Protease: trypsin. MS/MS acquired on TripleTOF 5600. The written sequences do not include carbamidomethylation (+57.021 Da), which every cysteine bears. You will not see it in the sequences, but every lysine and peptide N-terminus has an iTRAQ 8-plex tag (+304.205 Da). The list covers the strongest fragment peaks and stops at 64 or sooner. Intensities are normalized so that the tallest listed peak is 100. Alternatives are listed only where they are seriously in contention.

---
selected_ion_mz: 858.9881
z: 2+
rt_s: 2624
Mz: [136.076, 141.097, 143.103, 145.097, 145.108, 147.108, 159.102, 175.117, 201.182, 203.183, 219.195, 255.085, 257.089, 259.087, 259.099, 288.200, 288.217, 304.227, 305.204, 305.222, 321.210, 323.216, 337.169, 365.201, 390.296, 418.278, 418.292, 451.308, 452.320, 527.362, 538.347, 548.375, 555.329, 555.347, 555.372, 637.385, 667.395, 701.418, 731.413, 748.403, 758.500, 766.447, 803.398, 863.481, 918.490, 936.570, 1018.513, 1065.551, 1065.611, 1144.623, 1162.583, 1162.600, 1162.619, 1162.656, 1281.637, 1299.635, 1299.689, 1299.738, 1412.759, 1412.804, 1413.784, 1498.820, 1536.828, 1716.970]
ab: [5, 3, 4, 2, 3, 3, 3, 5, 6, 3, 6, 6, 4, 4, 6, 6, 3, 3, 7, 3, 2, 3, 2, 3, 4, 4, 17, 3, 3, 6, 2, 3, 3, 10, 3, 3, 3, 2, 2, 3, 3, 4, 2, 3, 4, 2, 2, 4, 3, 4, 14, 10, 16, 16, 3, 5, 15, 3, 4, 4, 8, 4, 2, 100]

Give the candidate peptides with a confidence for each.
LHPFGLLMSELR
Assignment confidence: 99%

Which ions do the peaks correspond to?
175.117: y1; 288.200: y2; 390.296: a1; 418.292: b1; 527.362: a2; 555.347: b2; 748.403: y6; 918.490: y8; 1065.551: y9; 1144.623: y10-18; 1162.619: y10; 1299.689: y11

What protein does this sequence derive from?
GYF domain-containing protein (Ahy_B06g084684, A0A444YSH4), residues 722 to 733; number of other genes with the same peptide: 1.

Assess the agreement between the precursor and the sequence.
Taking 858.9923 as the calculated m/z, the error equals -4.8 ppm.

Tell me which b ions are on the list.
b1 and b2.

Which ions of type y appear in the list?
y1, y2, y6, y8, y9, y10 and y11.